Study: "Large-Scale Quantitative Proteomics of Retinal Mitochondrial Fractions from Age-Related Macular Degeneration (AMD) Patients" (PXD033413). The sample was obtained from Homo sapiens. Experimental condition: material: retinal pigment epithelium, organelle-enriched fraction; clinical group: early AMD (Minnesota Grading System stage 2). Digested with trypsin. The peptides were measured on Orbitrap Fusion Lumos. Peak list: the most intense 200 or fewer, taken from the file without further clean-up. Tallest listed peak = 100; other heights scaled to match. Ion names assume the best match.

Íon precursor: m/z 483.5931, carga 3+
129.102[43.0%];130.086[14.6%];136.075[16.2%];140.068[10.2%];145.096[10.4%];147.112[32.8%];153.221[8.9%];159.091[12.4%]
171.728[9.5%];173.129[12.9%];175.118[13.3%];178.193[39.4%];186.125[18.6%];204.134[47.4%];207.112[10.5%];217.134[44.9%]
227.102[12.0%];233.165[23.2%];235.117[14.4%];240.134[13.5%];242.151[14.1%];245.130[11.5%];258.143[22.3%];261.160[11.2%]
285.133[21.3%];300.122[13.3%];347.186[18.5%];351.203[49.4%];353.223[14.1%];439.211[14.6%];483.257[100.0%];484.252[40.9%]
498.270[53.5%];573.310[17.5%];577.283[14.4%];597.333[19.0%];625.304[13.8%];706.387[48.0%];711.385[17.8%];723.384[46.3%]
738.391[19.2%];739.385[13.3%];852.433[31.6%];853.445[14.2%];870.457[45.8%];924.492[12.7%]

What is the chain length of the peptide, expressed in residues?
It has 13 residues.

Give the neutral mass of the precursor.
The value is 1447.757 Da, the product of (m/z − 1.00728) and 3.

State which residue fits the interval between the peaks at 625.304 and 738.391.
The residue mass of leucine or isoleucine (L/I) is 113.084, which matches the gap of 113.087.

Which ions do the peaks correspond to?
y(1) +K (147.112) | y(2) +G (204.134) | y(3) +F (351.203) | y(4) +F (498.270) | y(5) +V (597.333) | y(6) +N (711.385) | b(4) (439.211) | b(6) +VS (625.304) | b(7) +L (738.391) | b(8) +N (852.433) | y(1)-H2O (129.102) | y(1)-NH3 (130.086) | y(2)-H2O (186.125)

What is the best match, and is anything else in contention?
FGPHVSLNVFFGK
Match probability: 0.99

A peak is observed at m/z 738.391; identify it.
The annotation at m/z 738.391 is b(7), which stands for the first 7 residues (FGPHVSL), charge 1+.

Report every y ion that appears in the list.
y1, y2, y3, y4, y5 and y6.

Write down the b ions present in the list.
b4, b6, b7 and b8.

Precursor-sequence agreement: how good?
The calculated m/z equals 483.5943; accordingly, the error equals -2.6 ppm.